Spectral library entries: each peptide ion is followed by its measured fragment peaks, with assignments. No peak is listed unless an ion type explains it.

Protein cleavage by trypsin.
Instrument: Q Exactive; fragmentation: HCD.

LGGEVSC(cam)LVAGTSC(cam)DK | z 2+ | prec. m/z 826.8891
129.103 29 y1-18
147.113 17 y1
228.134 15 b3
244.092 27 internal GGE
357.180 33 b4
509.202 23 y4
667.273 54 y6
738.309 100 y7
817.890 29 precursor-18^2
818.381 17 precursor-17^2
837.383 51 y8
950.459 35 y9
1110.482 33 y10
1197.528 89 y11
1296.594 23 y12
P(correct): 90%

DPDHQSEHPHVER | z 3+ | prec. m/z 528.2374
110.072 100 Imm-H
175.119 24 y1
185.092 9 a2
270.649 15 y4^2
319.175 47 y5^2
403.230 13 y3
419.204 19 y10^3
489.896 50 y12^3
540.289 17 y4
637.343 43 y5
685.810 11 y11^2
809.307 8 b7
885.428 10 y7-18
P(correct): 99%

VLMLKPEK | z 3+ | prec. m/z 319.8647
104.053 100 Imm-M
129.103 69 y1-18
130.066 4 y2-17^2
130.087 23 y1-17
147.113 38 y1
185.165 26 a2
187.108 5 y3^2
213.159 7 b2
258.145 4 y2-18
355.198 8 y3-18
373.210 74 y3
429.760 4 y7^2
483.296 6 y4-18
501.303 23 y4
614.388 29 y5
745.427 14 y6
P(correct): 95%

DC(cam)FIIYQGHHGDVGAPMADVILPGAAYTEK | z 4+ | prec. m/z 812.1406
120.082 2 Imm-F
155.082 2 internal PG
187.073 2 internal AD
226.118 3 internal GAP
229.101 3 internal PM
276.065 6 b2
297.156 5 internal PGAA
300.139 3 internal APM
377.204 4 y3
415.165 23 internal PMAD
418.712 28 y8^2
423.134 10 b3
460.220 4 internal PGAAY
475.254 4 y9^2
514.235 4 internal PMADV
536.219 8 b4
540.268 5 y4
561.272 2 internal PGAAYT
611.306 4 y5
649.298 4 b5
682.343 3 y6
739.363 9 y7
771.846 2 b13^2
800.355 4 b14^2
818.404 4 y8-18
835.875 32 b15^2
836.409 100 y8
884.404 3 b16^2
949.500 15 y9
949.920 10 b17^2
985.444 5 b18^2
1042.954 54 b19^2
1062.586 7 y10
1092.492 17 b20^2
1542.690 3 b13
1670.733 10 b15
P(correct): 99%

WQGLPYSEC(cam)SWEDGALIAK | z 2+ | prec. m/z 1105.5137
101.071 4 Imm-Q
129.103 6 y1-18
130.087 6 y1-17
136.076 22 Imm-Y
147.113 15 y1
159.092 40 Imm-W
218.150 15 y2
233.128 4 internal PY-28
261.124 6 internal PY
298.118 17 b2-17
299.172 8 internal QGL
315.145 44 b2
331.235 5 y3
355.142 8 b3-17
372.167 81 b3
444.319 4 y4
457.256 32 a4
468.227 5 b4-17
485.251 22 b4
572.379 17 y6
687.407 4 y7
816.439 5 y8
854.890 4 y15-17^2
863.399 35 y15^2
1089.556 8 y10
1096.518 6 precursor-18^2
1249.578 19 y11
1378.640 14 y12
1465.645 19 y13
1725.786 100 y15
1895.880 17 y17
P(correct): 99%